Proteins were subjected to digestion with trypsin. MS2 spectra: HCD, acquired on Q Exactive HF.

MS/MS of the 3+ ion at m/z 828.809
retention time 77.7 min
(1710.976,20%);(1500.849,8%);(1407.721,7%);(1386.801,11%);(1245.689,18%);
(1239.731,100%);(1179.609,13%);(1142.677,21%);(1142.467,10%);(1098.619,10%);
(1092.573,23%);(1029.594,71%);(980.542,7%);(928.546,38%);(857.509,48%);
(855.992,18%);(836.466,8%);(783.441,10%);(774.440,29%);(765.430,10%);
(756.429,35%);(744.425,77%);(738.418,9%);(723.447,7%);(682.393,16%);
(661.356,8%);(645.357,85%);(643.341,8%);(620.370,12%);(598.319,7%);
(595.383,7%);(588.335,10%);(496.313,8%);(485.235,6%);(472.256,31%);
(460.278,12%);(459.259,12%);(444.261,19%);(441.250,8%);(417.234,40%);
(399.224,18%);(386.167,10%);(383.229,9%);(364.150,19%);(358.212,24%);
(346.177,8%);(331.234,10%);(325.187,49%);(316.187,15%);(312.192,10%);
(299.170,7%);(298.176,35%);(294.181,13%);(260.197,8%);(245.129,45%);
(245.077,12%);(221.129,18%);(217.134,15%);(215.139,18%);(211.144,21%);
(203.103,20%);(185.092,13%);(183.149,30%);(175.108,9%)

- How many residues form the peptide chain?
  The peptide has 23 residues.

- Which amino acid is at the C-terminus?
  Lysine (K).

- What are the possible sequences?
  TTLTPFIPLNFPITAIVGQEAIK - almost certain, 99%

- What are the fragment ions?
  y12 (1239.73), y6 (645.36), y7 (744.43), y10 (1029.59), internal PLN (325.19), y8 (857.51), internal PF (245.13), b4 (417.23), y9 (928.55), b7-H2O (756.43), b3-H2O (298.18), internal PLNF (472.26), internal IP-CO (183.15), b7 (774.44), internal PFI (358.21), internal IP (211.14), y11 (1142.68), y16 (1710.98), b2 (203.10), b4-H2O (399.22), y16^2+ (855.99), internal TL (215.14), b11 (1245.69), internal PFIPLN (682.39), internal PF-CO (217.13), b3 (316.19), b2-H2O (185.09), internal LTP-H2O (294.18), y4 (460.28), internal LTPF (459.26), y12^2+ (620.37), y13 (1386.80), b10 (1098.62), internal LTP (312.19), y5 (588.34), internal GQEA (386.17), y3 (331.23), a2 (175.11), internal PITA (383.23), y14 (1500.85), b6 (661.36), internal PITAI (496.31), y2 (260.20), b6-H2O (643.34), internal TPF (346.18), internal PITAIV (595.38)